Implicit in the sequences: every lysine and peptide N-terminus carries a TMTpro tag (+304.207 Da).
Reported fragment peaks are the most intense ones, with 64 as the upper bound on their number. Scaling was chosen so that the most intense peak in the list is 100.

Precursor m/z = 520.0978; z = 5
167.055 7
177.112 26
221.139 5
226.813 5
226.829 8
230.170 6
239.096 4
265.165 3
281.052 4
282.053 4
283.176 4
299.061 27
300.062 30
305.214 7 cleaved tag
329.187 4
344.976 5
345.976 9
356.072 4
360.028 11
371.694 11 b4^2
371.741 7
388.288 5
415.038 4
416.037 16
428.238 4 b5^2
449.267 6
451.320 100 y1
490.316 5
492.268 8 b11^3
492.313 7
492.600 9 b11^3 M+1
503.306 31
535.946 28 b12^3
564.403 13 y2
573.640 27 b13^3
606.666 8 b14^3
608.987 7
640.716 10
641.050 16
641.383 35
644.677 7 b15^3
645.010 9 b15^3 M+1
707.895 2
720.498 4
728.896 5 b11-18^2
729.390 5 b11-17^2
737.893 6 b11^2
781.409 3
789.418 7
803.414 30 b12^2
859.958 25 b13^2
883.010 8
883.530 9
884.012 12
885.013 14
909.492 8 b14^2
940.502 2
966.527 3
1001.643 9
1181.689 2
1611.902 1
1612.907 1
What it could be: {"NEHGLHARPGTMLVNTIK": 0.99}
Modified residues: only the fixed ones | Molecular formula: C101[13C]14H192N30[15N]4O31S | Theoretical neutral mass: 2595.4565 Da | Intensity explained: 44% | Bond coverage: 9 of 17 | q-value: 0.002 | Residues whose order the peaks leave open: N1-G4, H6-T11

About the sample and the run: For digestion, trypsin was used. Acquisition was done on Orbitrap Fusion Lumos.